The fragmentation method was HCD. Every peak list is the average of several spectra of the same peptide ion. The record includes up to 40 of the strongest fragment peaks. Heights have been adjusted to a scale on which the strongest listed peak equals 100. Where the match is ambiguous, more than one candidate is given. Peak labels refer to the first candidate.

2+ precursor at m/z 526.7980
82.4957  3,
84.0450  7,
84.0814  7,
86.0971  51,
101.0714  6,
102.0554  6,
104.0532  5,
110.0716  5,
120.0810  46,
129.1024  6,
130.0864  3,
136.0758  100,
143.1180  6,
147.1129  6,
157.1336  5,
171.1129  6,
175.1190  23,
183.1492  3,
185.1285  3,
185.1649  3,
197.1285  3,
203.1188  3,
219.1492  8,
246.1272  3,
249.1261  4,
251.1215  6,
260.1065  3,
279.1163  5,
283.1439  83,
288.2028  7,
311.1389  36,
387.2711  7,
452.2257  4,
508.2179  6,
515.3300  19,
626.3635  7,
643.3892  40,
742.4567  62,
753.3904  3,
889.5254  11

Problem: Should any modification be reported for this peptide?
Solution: None.

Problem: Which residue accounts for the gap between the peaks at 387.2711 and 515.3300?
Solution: The separation is 128.0589, consistent with glutamine (Q) at residue mass 128.0586.

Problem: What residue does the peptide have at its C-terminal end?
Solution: Arginine (R)

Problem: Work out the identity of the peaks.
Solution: 175.1190 [y1] | 288.2028 [y2] | 387.2711 [y3] | 515.3300 [y4] | 643.3892 [y5] | 742.4567 [y6] | 889.5254 [y7] | 311.1389 [b2] | 626.3635 [y5-NH3] | 283.1439 [a2] | 84.0450 [immonium Q-NH3] | 86.0971 [immonium L/I] | 101.0714 [immonium Q] | 120.0810 [immonium F] | 136.0758 [immonium Y]

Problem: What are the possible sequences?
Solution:
- YFVQQVIR (almost certain)